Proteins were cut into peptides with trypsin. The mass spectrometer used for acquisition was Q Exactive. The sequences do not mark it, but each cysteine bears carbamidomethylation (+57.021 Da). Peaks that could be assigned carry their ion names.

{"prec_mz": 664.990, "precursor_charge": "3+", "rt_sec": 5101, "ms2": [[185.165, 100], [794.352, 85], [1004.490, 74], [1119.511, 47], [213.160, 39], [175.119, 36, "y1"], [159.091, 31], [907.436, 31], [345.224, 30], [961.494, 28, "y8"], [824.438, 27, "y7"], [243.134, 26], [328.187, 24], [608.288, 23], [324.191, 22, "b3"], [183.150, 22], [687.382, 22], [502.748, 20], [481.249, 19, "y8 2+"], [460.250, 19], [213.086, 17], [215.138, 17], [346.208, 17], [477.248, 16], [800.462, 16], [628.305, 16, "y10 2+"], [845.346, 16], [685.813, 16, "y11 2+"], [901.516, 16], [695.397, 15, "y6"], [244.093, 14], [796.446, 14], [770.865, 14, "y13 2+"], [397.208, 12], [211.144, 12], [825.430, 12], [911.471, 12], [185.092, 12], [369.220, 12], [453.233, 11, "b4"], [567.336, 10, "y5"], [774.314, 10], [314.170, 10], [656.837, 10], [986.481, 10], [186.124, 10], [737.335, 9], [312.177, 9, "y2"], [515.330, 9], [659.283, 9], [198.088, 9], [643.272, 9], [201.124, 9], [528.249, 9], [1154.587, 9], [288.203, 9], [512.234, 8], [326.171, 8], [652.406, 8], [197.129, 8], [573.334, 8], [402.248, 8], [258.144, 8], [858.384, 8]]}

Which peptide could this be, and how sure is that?
(pyro)-QVLEAVDYMHEQGVVHR, probability 99%